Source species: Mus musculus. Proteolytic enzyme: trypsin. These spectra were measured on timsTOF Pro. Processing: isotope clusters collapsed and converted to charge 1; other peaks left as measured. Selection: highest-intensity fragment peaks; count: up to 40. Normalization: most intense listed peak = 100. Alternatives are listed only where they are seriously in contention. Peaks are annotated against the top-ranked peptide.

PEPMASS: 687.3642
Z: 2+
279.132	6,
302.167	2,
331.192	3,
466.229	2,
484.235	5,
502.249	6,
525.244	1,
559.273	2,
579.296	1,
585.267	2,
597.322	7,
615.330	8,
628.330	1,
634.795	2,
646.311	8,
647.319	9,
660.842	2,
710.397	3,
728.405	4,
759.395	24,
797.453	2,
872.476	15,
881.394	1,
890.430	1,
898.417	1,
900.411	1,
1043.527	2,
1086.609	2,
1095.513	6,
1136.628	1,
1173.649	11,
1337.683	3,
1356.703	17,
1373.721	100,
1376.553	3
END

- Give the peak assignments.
  331.192  y3 +PSK
559.273  y5 +NN
646.311  y6 +S
759.395  y7 +L
872.476  y8 +I
1086.609  y9 +K(+86.04)
1173.649  y10 +S
502.249  b4
615.330  b5 +I
728.405  b6 +L
1043.527  b9 +SNN
484.235  b4-H2O
597.322  b5-H2O
710.397  b6-H2O
1373.721  precursor

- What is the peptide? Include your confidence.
  * EASK(+86.04)ILSNNPSK - strong

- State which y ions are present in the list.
  y3, y5, y6, y7, y8, y9 and y10.

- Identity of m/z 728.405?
  At m/z 728.405: b6, corresponding to the first 6 residues (EASKIL), charge 1+.

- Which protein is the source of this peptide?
  Glutathione synthetase (Gss, P51855), residues 175 to 186 (shared; other genes: 1).

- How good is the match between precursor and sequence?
  Taking 687.3672 as the calculated m/z, the error equals -4.3 ppm.